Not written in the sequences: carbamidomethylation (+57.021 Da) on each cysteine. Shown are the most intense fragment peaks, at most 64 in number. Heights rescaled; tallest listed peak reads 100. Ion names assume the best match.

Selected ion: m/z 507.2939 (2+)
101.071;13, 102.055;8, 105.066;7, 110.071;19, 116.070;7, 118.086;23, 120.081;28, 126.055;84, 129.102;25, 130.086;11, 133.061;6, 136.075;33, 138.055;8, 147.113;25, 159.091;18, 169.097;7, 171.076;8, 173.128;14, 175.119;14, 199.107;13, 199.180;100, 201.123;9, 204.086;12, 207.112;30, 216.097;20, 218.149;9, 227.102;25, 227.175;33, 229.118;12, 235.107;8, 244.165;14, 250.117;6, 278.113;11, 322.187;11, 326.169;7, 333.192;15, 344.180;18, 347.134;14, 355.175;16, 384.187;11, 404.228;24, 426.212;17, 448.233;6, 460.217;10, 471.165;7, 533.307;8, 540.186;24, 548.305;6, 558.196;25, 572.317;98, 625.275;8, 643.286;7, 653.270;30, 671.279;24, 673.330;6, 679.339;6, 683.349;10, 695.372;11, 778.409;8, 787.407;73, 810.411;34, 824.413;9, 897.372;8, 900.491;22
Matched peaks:
a2+	199.180
y5+	572.317
y7+	787.407
b2+	227.175
y1-H2O+	129.102
y1+	147.113
y3+	404.228
y8+	900.491
immonium W	159.091
internal PAWA	426.212
internal PAW	355.175
immonium Q	101.071
y1-NH3+	130.086
internal SQPA	384.187
y6-NH3+	683.349
y2+	218.149
y2-NH3+	201.123
Peptide call: ILSQPAWAK (confidence 0.99)
Mass error: +2.6 ppm
Intensity explained: 42%
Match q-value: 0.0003
Precursor neutral mass: 1012.573 Da

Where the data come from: Derived from Actinia fragacea. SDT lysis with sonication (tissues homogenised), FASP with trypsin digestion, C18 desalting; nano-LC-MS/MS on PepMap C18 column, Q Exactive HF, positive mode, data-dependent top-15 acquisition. The sample: material: nematocysts; extract: SDT buffer protein extract, trypsin digest. The peptides result from digestion with trypsin. Acquisition was done on Q Exactive HF.